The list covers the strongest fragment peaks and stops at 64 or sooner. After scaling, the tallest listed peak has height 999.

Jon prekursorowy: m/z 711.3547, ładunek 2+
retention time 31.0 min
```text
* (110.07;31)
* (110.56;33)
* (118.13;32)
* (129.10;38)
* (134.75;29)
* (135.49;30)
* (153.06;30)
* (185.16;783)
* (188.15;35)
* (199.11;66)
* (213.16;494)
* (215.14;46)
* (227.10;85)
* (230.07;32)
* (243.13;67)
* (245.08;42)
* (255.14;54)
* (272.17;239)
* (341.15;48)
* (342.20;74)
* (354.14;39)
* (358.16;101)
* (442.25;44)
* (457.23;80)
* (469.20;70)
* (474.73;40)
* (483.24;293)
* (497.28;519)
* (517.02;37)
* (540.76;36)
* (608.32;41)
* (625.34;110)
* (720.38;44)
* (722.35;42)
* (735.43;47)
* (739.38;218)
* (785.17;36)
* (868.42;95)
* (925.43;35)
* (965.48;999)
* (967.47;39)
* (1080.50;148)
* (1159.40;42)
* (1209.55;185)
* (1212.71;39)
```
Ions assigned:
- 272.17: y2
- 497.28: y4
- 625.34: y5
- 739.38: y6
- 868.42: y7
- 965.48: y8
- 483.24: y8(2+)
- 1080.50: y9
- 540.76: y9(2+)
- 1209.55: y10
- 213.16: b2
- 342.20: b3
- 457.23: b4
- 925.43: b8
- 255.14: y2-NH3
- 608.32: y5-NH3
- 722.35: y6-NH3
- 474.73: y8-NH3(2+)
- 185.16: a2
- 199.11: internal PE-CO
- 215.14: internal LE-CO
- 227.10: internal PE
- 243.13: internal LE
- 245.08: internal ED
- 341.15: internal PEN
- 358.16: internal LED
- 469.20: internal PENQ
Leading candidate: VLEDPENQPQPR, 99%
Modified residues: none | Precursor error: +0.1 ppm | Intensity explained: 88% | Bonds covered: 8 of 11 | Source protein: Methanethiol oxidase (SELENBP1, A0A671U4Y0) | Species: Sparus aurata

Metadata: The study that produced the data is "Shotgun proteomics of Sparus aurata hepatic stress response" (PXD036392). The sample comes from Sparus aurata. Conditions of this sample: material: liver; trial: overcrowding; time: 54 days. Proteolytic enzyme: trypsin. The instrument in this experiment was Q Exactive.